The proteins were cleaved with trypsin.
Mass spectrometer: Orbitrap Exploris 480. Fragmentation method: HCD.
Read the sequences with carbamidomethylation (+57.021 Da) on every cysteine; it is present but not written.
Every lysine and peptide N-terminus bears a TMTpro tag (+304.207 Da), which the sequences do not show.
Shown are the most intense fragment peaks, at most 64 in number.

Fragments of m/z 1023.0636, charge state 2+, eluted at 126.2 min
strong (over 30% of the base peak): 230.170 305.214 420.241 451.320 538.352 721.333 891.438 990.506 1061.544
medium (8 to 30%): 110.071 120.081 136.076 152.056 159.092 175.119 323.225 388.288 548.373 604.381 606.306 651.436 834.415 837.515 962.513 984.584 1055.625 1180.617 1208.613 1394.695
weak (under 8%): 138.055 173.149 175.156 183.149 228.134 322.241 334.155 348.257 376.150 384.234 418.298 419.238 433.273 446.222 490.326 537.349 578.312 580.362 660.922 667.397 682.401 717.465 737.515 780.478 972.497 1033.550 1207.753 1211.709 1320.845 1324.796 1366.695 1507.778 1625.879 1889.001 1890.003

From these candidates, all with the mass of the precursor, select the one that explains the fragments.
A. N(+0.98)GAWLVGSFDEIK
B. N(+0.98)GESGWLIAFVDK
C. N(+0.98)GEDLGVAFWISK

It is C, N(+0.98)GEDLGVAFWISK.

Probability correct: 99%
Fragment matches:
420.241,b1
538.352,y2
721.333,b4
451.320,y1
891.438,b6
1061.544,b8
990.506,b7
305.214,tag ion
651.436,y3
1208.613,b9
837.515,y4
159.092,imm(W)
120.081,imm(F)
834.415,b5
984.584,y5
1055.625,y6
962.513,a7
1394.695,b10
1180.617,a9
606.306,b3
1211.709,y8
1366.695,a10
1507.778,b11
334.155,int FW
1625.879,y12
578.312,a3
1324.796,y9
972.497,b7-H2O
1033.550,a8
228.134,int GVA